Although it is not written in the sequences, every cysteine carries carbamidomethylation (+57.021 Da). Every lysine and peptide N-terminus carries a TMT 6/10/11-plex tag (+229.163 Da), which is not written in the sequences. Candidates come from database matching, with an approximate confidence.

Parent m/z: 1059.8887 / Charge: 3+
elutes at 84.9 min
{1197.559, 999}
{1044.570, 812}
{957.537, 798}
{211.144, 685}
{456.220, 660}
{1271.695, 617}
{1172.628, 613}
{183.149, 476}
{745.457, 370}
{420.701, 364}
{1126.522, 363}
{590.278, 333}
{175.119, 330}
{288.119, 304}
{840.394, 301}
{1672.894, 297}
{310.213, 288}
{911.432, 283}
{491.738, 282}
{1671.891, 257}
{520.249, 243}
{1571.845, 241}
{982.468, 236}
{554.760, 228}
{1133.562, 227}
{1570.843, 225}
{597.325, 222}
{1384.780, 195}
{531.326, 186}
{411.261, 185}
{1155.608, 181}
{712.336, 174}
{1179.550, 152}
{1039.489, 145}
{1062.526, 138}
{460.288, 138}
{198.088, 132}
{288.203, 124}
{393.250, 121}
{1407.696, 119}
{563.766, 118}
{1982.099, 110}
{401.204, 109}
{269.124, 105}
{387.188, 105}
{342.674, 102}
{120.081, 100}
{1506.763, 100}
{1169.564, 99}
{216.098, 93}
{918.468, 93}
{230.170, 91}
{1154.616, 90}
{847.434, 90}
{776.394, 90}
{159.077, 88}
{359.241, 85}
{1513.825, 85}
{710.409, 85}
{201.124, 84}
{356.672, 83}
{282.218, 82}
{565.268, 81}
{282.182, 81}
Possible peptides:
1. MM(ox)GFQAAGSAPLVTGEIVQSPDTIATAIR | moderate
2. M(ox)MGFQAAGSAPLVTGEIVQSPDTIATAIR | very low
Organism: Synechococcus elongatus
Neutral mass: 3176.644 Da
Peak annotations, assuming the first: b10 (1197.559) | y10 (1044.570) | y9 (957.537) | internal PL (211.144) | y12 (1271.695) | y11 (1172.628) | internal PL-28 (183.149) | y7 (745.457) | b9 (1126.522) | y1 (175.119) | internal TGE (288.119) | b5 (840.394) | y16 isotope (1672.894) | internal PLV (310.213) | b6 (911.432) | y16 (1671.891) | y15 isotope (1571.845) | b7 (982.468) | b10-64 (1133.562) | y15 (1570.843) | internal PLVTGE (597.325) | y13 (1384.780) | y5 (531.326) | internal PLVT (411.261) | y11-17 (1155.608) | b4 (712.336) | b10-18 (1179.550) | b8 (1039.489) | b9-64 (1062.526) | y4 (460.288) | internal QS-18 (198.088) | y2 (288.203) | b12 (1407.696) | internal TGEI (401.204) | internal VTGE (387.188) | immonium F (120.081) | b13 (1506.763) | a10 (1169.564) | internal QS (216.098) | b7-64 (918.468) | cleaved tag (230.170) | y11-18 (1154.616) | b6-64 (847.434) | b5-64 (776.394) | internal SA (159.077) | y3 (359.241) | y14 (1513.825) | internal VT (201.124) | b3 (565.268) | internal APL (282.182)

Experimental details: Biological source: Synechococcus elongatus PCC 7942 = FACHB-805. Proteins were cut into peptides with trypsin. Setup: Orbitrap Fusion Lumos, HCD.